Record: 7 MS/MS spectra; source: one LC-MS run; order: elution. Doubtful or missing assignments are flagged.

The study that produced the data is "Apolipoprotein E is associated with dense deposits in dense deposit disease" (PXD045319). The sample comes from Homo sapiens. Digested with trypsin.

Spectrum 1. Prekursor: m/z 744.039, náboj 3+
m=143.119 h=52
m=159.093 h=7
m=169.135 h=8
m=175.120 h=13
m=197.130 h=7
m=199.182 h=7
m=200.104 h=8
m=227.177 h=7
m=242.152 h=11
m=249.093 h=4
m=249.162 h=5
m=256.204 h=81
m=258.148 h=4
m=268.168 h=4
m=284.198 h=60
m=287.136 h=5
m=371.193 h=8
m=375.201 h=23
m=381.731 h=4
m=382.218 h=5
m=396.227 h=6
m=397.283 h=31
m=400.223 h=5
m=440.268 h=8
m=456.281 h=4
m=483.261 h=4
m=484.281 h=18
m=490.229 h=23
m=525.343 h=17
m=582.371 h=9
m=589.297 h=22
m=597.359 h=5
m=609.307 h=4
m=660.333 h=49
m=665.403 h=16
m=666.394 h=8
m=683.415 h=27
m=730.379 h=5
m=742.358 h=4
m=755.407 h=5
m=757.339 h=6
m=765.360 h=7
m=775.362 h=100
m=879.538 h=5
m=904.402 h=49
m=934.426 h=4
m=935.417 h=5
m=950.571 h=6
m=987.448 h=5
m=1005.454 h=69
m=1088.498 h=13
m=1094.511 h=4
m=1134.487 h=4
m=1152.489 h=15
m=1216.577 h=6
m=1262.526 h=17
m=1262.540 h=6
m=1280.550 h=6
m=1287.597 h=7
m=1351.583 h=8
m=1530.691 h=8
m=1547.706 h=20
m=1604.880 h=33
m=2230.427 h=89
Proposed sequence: [+57.0215]-ILLQGTPVAQM[+15.9949]TEDAVDAER [0.65]
Annotated peaks: 175.120 y1 | 375.201 y3 | 490.229 y4 | 589.297 y5 | 660.333 y6 | 775.362 y7 | 904.402 y8 | 1005.454 y9 | 1152.489 y10 | 1280.550 y11 | 1351.583 y12 | 1547.706 y14 | 284.198 b2 | 397.283 b3 | 525.343 b4 | 582.371 b5 | 683.415 b6 | 879.538 b8 | 950.571 b9 | 287.136 y2-17 | 987.448 y9-18 | 1088.498 y10-64 | 1134.487 y10-18 | 1262.540 y11-18 | 1287.597 y12-64 | 1530.691 y14-17 | 765.360 y14-18^2 | 665.403 b6-18 | 143.119 a1 | 256.204 a2 | 169.135 int PV-28 | 197.130 int PV | 199.182 int LL-28 | 200.104 int AQ | 227.177 int LL | 242.152 int LQ | 249.093 int M[+15.9949]T | 268.168 int PVA | 396.227 int PVAQ | 400.223 int LQGT

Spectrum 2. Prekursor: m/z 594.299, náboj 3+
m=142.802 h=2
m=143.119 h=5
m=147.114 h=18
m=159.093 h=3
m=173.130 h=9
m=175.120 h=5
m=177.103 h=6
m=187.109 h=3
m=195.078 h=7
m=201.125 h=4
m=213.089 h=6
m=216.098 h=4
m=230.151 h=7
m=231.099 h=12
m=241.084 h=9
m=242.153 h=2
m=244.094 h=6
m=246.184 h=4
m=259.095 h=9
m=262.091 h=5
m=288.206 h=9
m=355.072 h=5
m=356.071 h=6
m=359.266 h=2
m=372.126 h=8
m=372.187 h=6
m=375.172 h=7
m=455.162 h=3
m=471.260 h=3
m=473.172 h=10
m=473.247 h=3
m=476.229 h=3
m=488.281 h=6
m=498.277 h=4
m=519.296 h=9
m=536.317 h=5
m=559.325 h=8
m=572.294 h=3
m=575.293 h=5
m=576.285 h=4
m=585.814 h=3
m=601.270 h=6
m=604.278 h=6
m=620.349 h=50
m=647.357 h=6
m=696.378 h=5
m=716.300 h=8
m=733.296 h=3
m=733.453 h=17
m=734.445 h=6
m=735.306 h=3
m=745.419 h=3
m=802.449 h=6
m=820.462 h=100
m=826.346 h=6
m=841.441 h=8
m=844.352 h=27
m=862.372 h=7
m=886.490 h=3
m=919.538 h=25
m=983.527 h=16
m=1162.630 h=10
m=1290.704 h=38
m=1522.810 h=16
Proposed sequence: EEMTKN[+0.9840]QVSLTC[+57.0215]LVK [0.85]; alternatively EEMTKNQ[+0.9840]VSLTC[+57.0215]LVK [0.10]
Theoretical neutral mass: 1779.8747 Da
Intensity explained: 69%
Annotated peaks (best match): 147.114 y1 | 246.184 y2 | 359.266 y3 | 519.296 y4 | 620.349 y5 | 820.462 y7 | 919.538 y8 | 1162.630 y10 | 1290.704 y11 | 696.378 y12^2 | 1522.810 y13 | 259.095 b2 | 862.372 b7 | 802.449 y7-18 | 241.084 b2-18 | 372.126 b3-18 | 473.172 b4-18 | 601.270 b5-18 | 716.300 b6-18 | 844.352 b7-18 | 231.099 a2 | 173.130 int SL-28 | 187.109 int VS | 201.125 int SL | 216.098 int N[+0.9840]Q-28 | 230.151 int TK | 244.094 int N[+0.9840]Q | 375.172 int LTC[+57.0215] | 471.260 int KN[+0.9840]QV

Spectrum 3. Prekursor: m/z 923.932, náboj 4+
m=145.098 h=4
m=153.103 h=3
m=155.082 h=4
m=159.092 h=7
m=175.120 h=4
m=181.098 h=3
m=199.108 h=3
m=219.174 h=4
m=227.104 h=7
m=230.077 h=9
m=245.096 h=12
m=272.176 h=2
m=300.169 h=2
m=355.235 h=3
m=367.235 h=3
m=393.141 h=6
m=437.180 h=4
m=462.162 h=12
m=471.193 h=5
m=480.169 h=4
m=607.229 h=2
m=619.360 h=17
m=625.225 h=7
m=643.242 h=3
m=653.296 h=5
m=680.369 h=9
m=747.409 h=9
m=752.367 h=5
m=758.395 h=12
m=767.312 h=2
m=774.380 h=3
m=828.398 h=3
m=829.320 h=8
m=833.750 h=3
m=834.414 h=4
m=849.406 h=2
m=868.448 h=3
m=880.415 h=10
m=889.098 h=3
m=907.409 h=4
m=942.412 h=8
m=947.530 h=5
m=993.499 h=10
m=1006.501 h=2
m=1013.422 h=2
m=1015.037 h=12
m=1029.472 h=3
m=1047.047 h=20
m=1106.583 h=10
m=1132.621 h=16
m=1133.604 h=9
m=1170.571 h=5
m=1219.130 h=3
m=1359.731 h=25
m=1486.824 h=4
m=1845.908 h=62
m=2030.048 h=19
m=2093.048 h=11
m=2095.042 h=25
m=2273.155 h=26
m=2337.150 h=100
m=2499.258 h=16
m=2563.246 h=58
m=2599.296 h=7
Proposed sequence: NDYSYWLSTPEP[+15.9949]MPM[+15.9949]SM[+15.9949]QP[+15.9949]LKGQSIQPFISR [0.20]; alternatively NDYSYWLSTPEPM[+15.9949]PM[+15.9949]SM[+15.9949]QP[+15.9949]LKGQSIQPFISR [0.10]; alternatively NDYSYWLSTPEP[+15.9949]MP[+15.9949]MSM[+15.9949]QP[+15.9949]LKGQSIQPFISR [0.10]; alternatively NDYSYWLSTPEPM[+15.9949]P[+15.9949]MSM[+15.9949]QP[+15.9949]LKGQSIQPFISR [0.10]
Annotated peaks (best match): 175.120 y1 | 619.360 y5 | 747.409 y6 | 947.530 y8 | 1132.621 y10 | 1486.824 y13 | 2093.048 y18 | 1047.047 y18^2 | 2337.150 y20 | 2563.246 y22 | 230.077 b2 | 393.141 b3 | 480.169 b4 | 643.242 b5 | 829.320 b6 | 942.412 b7 | 1015.037 y18-64^2 | 2273.155 y20-64 | 2499.258 y22-64 | 462.162 b4-18 | 625.225 b5-18 | 181.098 int TP-18 | 199.108 int TP | 227.104 int PE | 245.096 int P[+15.9949]M | 355.235 int P[+15.9949]LK | 471.193 int PEP[+15.9949]M | 159.092 immonium W

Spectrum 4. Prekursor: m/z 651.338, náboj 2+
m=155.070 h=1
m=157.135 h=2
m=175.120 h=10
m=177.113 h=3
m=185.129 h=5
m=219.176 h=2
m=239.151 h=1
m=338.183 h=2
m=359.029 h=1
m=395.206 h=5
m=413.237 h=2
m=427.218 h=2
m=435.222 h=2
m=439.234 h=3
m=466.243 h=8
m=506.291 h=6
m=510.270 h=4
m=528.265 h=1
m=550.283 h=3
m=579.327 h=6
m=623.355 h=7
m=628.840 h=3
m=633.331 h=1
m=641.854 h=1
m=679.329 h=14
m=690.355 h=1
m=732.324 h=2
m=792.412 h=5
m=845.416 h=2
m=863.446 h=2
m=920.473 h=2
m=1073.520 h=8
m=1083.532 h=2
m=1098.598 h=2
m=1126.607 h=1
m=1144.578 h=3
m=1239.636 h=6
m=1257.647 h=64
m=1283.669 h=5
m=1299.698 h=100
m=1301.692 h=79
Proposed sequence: LALDIEIATYR and an aluminium ion in place of three protons (+23.958 Da), position not fixed by the fragments [0.20]; alternatively LALDLEIATYR + an aluminium ion in place of three protons (+23.958 Da) (site open) [0.20]
Annotated peaks (best match): 175.120 y1 | 338.183 y2 | 439.234 y3 | 510.270 y4 | 623.355 y5 | 185.129 b2 | 550.283 b5 | 679.329 b6 | 792.412 b7 | 863.446 b8 | 157.135 a2

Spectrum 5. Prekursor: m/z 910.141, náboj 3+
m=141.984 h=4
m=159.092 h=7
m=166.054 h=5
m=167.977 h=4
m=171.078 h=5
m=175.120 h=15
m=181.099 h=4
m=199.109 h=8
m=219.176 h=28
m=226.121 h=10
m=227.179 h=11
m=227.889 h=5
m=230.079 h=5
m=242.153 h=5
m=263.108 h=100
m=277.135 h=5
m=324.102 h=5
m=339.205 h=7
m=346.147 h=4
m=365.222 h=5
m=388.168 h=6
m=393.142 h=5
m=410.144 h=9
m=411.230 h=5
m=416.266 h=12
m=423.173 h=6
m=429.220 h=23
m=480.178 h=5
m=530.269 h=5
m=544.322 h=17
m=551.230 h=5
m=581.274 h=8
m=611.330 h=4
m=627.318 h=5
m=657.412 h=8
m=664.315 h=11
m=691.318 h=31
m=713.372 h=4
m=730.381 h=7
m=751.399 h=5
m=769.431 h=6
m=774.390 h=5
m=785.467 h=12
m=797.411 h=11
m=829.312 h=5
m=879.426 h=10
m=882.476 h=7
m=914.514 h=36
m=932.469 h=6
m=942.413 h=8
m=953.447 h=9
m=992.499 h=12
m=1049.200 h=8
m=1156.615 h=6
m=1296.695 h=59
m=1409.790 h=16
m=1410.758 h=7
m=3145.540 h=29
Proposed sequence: YC[+57.0215]VQLSQIQAQIS[-18.0106]ALEEQLQQIR [0.60]; alternatively YC[+57.0215]VQLSQIQAQISALE[-18.0106]EQLQQIR [0.25]
Annotated peaks (best match): 175.120 y1 | 416.266 y3 | 544.322 y4 | 657.412 y5 | 785.467 y6 | 914.514 y7 | 1296.695 y11 | 1409.790 y12 | 769.431 y13^2 | 324.102 b2 | 423.173 b3 | 551.230 b4 | 664.315 b5 | 992.499 b8 | 388.168 int C[+57.0215]VQ

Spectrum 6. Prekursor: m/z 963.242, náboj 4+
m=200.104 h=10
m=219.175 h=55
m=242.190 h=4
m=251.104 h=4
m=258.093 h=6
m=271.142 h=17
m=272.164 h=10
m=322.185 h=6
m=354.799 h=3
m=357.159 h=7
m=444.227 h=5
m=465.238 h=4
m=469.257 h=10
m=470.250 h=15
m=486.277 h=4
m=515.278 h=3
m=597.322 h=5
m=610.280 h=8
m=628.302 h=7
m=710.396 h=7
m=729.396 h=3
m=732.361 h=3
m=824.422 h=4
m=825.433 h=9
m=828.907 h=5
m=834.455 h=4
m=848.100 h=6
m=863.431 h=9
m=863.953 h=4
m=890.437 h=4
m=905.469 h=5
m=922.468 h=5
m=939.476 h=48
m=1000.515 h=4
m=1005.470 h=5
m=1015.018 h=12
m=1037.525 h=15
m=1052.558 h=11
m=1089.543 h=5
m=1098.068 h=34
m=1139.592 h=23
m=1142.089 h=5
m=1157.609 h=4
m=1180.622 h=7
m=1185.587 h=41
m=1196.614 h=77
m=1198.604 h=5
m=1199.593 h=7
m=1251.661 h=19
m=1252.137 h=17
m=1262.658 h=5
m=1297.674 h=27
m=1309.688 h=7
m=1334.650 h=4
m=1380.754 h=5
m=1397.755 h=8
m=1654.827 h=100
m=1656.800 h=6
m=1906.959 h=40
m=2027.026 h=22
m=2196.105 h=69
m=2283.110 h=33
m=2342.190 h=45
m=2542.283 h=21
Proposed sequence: YSLTYIYTGLSKH[+57.0215]VEDVPAFQALGSLNDLQFFR [0.45]; alternatively YSLTYIYTGLSK[+57.0215]HVEDVPAFQALGSLNDLQFFR [0.20]; alternatively YSLTYIYTGLSKHVE[+57.0215]DVPAFQALGSLNDLQFFR [0.05]
Annotated peaks (best match): 322.185 y2 | 469.257 y3 | 597.322 y4 | 710.396 y5 | 825.433 y6 | 939.476 y7 | 1052.558 y8 | 1139.592 y9 | 1196.614 y10 | 1309.688 y11 | 1380.754 y12 | 863.953 y15^2 | 251.104 b2 | 465.238 b4 | 628.302 b5 | 1262.658 b11 | 2027.026 b17 | 1098.068 b19^2 | 2342.190 b20 | 1157.609 b10-18 | 1089.543 b19-17^2 | 272.164 int TGL | 444.227 int PAFQ

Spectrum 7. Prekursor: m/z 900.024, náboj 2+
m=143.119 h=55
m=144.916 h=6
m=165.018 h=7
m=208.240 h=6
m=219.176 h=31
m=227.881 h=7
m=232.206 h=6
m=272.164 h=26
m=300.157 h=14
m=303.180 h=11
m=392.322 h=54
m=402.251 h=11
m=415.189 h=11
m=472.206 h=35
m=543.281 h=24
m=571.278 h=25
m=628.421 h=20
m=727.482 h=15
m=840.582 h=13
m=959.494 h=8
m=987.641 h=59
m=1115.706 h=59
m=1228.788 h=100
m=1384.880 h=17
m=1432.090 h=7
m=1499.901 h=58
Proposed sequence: [+57.0215]-IEDGVLQFLVLLVAGR [0.50]; alternatively IE[+57.0215]DGVLQFLVLLVAGR [0.15]
Annotated peaks (best match): 303.180 y3 | 402.251 y4 | 628.421 y6 | 727.482 y7 | 840.582 y8 | 987.641 y9 | 1115.706 y10 | 1228.788 y11 | 1384.880 y13 | 1499.901 y14 | 300.157 b2 | 415.189 b3 | 472.206 b4 | 571.278 b5 | 959.494 b8 | 143.119 a1 | 272.164 a2 | 543.281 a5